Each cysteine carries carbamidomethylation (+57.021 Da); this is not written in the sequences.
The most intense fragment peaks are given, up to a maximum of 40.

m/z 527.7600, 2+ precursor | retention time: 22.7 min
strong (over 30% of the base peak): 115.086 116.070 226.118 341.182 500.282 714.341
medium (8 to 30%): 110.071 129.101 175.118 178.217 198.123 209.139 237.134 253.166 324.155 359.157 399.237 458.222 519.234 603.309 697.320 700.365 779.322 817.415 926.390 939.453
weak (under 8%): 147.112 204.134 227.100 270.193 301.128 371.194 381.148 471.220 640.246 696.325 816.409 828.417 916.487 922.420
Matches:
1. DKDVAGQPQP 90%
PTMs: none
Elemental formula: C44H71N13O17
Monoisotopic mass: 1053.5091 Da
Precursor mass error: -3.4 ppm
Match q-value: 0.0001
Source protein: Large neutral amino acids transporter small subunit 2 (SLC7A8, Q9UHI5)
Residues: 526-535
Species: Homo sapiens
Peak identities: 226.118 = b2-H2O | 116.070 = y1 | 714.341 = b7 | 341.182 = y3 | 324.155 = y3-NH3 | 697.320 = b7-NH3 | 939.453 = b9 | 458.222 = b4 | 359.157 = b3 | 696.325 = b7-H2O | 922.420 = b9-NH3 | 227.100 = b2-NH3

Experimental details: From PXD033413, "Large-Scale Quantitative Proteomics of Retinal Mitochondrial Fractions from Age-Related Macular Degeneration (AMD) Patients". The sample analysed here came from Homo sapiens. Sample details: material: retinal pigment epithelium, organelle-enriched fraction; clinical group: early AMD (Minnesota Grading System stage 2). Protein digestion was performed with trypsin. Spectra were acquired on Orbitrap Fusion Lumos.